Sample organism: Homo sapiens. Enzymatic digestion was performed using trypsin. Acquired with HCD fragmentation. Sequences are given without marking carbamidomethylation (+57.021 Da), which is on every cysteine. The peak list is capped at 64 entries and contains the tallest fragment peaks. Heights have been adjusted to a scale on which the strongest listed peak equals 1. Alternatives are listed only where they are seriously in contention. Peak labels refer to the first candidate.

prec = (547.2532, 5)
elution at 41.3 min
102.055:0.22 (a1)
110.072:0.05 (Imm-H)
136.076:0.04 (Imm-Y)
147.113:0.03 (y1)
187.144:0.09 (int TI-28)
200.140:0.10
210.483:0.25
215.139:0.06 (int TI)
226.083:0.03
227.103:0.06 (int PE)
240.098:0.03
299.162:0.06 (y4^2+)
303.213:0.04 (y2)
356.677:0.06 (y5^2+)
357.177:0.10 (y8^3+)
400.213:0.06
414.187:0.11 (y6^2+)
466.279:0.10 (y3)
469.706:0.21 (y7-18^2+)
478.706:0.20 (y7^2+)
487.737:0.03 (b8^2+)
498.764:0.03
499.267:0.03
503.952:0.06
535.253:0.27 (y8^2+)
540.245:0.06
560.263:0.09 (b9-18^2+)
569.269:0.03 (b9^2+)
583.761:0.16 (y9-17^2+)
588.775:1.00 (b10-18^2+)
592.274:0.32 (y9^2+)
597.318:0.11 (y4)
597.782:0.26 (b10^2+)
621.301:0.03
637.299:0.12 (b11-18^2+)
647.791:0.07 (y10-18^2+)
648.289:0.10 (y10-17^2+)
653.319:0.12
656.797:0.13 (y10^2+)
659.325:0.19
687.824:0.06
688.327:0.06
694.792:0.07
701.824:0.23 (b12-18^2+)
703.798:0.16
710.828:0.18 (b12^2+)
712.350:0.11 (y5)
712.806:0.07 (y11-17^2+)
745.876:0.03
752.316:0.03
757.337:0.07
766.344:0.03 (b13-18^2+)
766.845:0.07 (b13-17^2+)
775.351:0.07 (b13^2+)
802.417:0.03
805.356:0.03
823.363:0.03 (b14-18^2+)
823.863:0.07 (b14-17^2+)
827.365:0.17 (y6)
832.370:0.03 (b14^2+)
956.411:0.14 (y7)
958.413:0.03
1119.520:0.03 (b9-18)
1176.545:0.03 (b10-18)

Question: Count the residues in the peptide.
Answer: The peptide is 22 residues long.

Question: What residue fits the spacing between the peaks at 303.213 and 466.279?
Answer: A gap of 163.066 fits tyrosine (Y), residue mass 163.063.

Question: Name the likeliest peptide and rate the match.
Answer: ETIVHQHEYGPEENLEDDMYRK
How sure: near certain
Runners-up: none found

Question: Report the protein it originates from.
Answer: DNA repair protein complementing XP-A cells (XPA, P23025), residues 238 to 259.

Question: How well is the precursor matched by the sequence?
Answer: The calculated m/z comes out at 547.2510, for an error of +4.1 ppm.

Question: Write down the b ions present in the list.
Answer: b8, b9, b10, b12, b13 and b14.